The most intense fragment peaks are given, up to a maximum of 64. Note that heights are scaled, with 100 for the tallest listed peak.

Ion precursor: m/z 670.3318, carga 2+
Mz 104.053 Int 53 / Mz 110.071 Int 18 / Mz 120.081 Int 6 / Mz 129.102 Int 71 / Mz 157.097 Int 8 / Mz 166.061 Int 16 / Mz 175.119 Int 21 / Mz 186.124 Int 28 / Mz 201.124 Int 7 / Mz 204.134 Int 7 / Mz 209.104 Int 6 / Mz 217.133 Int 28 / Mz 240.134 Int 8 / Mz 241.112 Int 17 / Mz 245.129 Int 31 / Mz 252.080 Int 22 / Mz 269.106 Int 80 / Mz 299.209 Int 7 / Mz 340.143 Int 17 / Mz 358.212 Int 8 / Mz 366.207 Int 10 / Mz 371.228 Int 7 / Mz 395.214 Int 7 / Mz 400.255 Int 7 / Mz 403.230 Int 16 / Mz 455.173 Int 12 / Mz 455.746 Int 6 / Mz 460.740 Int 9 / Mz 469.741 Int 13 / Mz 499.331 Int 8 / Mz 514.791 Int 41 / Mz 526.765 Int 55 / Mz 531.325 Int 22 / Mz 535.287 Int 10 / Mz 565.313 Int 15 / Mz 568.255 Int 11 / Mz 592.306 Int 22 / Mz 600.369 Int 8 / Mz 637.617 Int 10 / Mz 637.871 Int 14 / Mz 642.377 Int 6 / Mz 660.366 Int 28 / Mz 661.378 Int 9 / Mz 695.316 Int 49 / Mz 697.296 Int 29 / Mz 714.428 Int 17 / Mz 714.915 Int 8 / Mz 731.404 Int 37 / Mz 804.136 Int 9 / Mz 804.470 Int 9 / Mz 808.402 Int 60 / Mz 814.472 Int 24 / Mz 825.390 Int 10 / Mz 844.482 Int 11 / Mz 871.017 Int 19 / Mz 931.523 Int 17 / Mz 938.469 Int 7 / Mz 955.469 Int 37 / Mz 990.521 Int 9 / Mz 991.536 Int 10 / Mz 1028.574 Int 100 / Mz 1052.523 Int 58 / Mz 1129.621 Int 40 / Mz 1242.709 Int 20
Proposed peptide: VGMPFICGPYAGK
Confidence in the match: very high
Elemental formula: C62H94N14O15S2
Theoretical neutral mass: 1338.6465 Da
Explained intensity: 34%
Bonds covered: 8 of 12
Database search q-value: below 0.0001
Species: Akkermansia muciniphila
Measured neutral mass: 1338.649 Da
Annotation:
129.102 → a2
808.402 → y8
1052.523 → y10
526.765 → y10++
104.053 → immonium M
695.316 → y7
955.469 → y9
186.124 → y2-H2O
592.306 → y6
535.287 → y5
157.097 → b2
358.212 → internal PFI
204.134 → y2
120.081 → immonium F
Another precursor seems to contribute: MHADLEKLLSLGKITPSLAEKLDR/4 at m/z 670.38, with y1 175.119, b2 269.106, b3 340.143, y3 403.230, b4 455.173, y4 531.325, b5 568.255, y5 660.366, b6 697.296, y6 731.404, b7 825.390, y7 844.482, y8 931.523, b8 938.469, y9 1028.574, y10 1129.621, y11 1242.709

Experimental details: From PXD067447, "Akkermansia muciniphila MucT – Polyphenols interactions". Sample organism: Akkermansia muciniphila ATCC BAA-835. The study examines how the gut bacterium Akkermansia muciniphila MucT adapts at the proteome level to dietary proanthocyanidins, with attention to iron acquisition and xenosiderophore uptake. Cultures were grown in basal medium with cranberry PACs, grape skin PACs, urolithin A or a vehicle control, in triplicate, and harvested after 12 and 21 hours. Recorded for this sample: strain: MucT (ATCC BAA-835); material: cells; medium: basal medium; treatment: vehicle control; time: 21 h. The proteins were cleaved with trypsin. How were the spectra acquired? On Orbitrap Exploris 480, using HCD.